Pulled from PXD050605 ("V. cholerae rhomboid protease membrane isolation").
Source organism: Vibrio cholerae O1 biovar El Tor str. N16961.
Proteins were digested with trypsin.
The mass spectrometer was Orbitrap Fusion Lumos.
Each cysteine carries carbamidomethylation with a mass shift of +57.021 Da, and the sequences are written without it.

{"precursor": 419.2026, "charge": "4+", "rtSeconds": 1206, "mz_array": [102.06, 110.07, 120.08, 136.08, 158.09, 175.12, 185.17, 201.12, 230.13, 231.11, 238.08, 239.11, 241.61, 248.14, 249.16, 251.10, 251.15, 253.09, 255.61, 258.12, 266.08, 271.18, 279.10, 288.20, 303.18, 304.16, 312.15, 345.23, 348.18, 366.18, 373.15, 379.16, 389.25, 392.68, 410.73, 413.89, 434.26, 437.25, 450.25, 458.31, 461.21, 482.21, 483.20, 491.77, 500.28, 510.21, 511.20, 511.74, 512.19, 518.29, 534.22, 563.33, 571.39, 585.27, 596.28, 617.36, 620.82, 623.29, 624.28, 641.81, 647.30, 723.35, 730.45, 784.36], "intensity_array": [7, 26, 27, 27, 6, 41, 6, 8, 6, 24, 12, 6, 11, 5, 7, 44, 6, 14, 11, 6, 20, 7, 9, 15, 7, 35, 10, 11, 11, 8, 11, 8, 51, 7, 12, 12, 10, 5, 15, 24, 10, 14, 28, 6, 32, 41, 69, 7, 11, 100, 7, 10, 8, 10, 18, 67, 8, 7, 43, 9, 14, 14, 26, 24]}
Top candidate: LDYLFTHHLDDER
Posterior probability: 0.99
Modified residues: none
Elemental formula: C75H108N20O24
Calculated mass: 1672.7845 Da
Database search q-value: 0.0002
Species: Vibrio cholerae
Observed mass: 1672.781 Da
Order taken from the database: L1-D2
Peaks accounted for:
- Imm-E, 102.06
- Imm-H, 110.07
- Imm-F, 120.08
- Imm-Y, 136.08
- y1-17, 158.09
- y1, 175.12
- a2, 201.12
- y2, 304.16
- internal HLD, 366.18
- y6^2+, 392.68
- y7^2+, 461.21
- y8^2+, 511.74
- y4, 534.22
- y9^2+, 585.27
- y10^2+, 641.81
- y5, 647.30
- y11^2+, 723.35
- y6, 784.36
Probable second peptide in the scan: QFDHLVETLR [z=3] - y2 288.20, y3 389.25, y4 518.29, y5 617.36, y6 730.45